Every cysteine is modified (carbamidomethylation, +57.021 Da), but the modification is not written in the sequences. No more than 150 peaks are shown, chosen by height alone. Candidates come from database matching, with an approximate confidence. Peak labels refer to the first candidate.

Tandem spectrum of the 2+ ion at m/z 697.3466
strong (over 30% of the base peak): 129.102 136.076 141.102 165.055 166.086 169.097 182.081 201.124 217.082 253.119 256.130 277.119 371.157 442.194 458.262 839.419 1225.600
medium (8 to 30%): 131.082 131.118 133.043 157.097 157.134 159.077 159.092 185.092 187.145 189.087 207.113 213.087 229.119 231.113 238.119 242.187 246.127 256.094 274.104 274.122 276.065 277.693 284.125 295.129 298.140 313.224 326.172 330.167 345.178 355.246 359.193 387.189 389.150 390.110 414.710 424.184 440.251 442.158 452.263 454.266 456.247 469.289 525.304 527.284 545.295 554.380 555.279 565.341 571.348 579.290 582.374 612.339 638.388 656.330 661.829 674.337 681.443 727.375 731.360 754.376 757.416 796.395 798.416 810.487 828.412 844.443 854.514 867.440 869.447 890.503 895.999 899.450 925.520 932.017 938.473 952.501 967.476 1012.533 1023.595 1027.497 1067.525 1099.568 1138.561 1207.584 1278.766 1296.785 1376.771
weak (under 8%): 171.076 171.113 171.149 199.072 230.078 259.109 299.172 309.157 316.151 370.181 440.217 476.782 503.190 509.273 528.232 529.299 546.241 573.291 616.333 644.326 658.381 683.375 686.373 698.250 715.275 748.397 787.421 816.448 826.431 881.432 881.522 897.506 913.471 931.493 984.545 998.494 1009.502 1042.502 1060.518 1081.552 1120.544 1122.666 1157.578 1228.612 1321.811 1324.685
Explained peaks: 166.086 (y1 +F), 295.129 (y2 +E), 839.419 (y7), 952.501 (y8 +I), 1067.525 (y9 +D), 1138.561 (y10 +A), 1225.600 (y11 +S), 661.829 (y12++ +P), 169.097 (b2 +AP), 256.130 (b3 +S), 442.194 (b5 +AD), 555.279 (b6 +I), 683.375 (b7 +K), 899.450 (b9 +TD), 1012.533 (b10 +L), 1099.568 (b11 +S), 1228.612 (b12 +E), 277.119 (y2-H2O), 1207.584 (y11-H2O), 238.119 (b3-H2O), 309.157 (b4-H2O), 424.184 (b5-H2O), 881.432 (b9-H2O), 1081.552 (b11-H2O), 141.102 (a2), 527.284 (a6), 256.094 (internal SAD-H2O), 274.104 (internal SAD), 298.140 (internal DLS-H2O), 316.151 (internal DLS), 330.167 (internal TDL), 345.178 (internal KTD), 371.157 (internal PSAD), 387.189 (internal SADI), 458.262 (internal DIKT), 612.339 (internal PSADIK)
Best hit: APSADIKTDLSEF
Probability correct: 99%
Formula: C61H96N14O23; Monoisotopic mass: 1392.6773 Da; Share of listed intensity explained: 36%; From protein: Probable electron transfer flavoprotein subunit alpha, mitochondrial (F27D4.1, Q93615); Residues: 188-200; Protein's organism: Caenorhabditis elegans; Neutral mass: 1392.679 Da; Cleavage: one end was not made by the enzyme; Stretches of unproven order: T8-D9

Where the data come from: Sample source (organism): Caenorhabditis elegans. Sample conditions: strain: syp-4::ha(ie29); gfp::cosa-1(meIs8); genotype: HA-tagged SYP-4, GFP-tagged COSA-1; material: meiotic nuclei from germline; time: young adult (48 hours after L1); medium: peptone-enriched nematode growth medium with E. coli OP50; treatment: bait: anti-HA antibody (SYP-4::HA); extract: anti-HA immunoprecipitation, in-gel digestion. The peptides come from proteins digested with chymotrypsin.